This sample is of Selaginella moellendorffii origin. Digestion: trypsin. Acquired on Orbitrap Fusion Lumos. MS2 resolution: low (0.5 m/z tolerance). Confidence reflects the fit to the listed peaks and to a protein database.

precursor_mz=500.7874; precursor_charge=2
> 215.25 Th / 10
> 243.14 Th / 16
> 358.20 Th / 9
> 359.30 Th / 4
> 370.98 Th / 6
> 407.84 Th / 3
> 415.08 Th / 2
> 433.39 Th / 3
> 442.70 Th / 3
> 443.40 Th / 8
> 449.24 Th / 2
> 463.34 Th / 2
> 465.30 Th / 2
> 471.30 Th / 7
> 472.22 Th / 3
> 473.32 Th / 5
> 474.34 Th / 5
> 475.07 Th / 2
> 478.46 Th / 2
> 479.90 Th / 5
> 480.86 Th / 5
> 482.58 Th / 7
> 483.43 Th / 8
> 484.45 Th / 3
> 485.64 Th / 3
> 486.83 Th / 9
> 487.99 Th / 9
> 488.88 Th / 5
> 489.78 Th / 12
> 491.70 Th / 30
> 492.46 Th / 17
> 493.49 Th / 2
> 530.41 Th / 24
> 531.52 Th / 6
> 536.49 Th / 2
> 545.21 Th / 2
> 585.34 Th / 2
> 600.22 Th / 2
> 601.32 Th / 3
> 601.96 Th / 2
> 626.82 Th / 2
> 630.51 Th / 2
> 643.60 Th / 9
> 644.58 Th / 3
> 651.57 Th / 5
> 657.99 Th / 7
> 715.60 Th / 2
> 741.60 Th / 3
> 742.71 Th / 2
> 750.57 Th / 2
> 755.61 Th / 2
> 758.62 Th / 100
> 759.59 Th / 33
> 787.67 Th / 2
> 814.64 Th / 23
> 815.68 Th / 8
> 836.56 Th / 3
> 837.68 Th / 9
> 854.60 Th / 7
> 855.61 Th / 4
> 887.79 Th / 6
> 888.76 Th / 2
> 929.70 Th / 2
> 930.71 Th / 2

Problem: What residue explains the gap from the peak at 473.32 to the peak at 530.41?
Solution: The distance between the peaks is 57.09, which fits the residue mass of glycine (G), 57.02.

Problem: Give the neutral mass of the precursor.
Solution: The value is 999.560 Da, the product of (m/z − 1.00728) and 2.

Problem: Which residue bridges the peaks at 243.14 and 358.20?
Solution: With a residue mass of 115.03, aspartate (D) matches the gap of 115.06.

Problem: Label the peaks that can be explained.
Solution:
y4 473.32
y5 +G 530.41
y6 +L 643.60
y7 +D 758.62
b2 +LE 243.14
b3 +D 358.20
b4 +L 471.30
b7 +GNL 755.61
b8 +V 854.60
y7-NH3 741.60
b8-H2O 836.56
b8-NH3 837.68
a2 215.25
precursor-H2O++ 491.70
b4 isotope 472.22
y5 isotope 531.52
y6 isotope 644.58
y7 isotope 759.59
b8 isotope 855.61

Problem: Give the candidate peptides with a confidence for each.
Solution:
1. LEDLGNLVK, 99%

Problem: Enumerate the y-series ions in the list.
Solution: y4, y5, y6 and y7.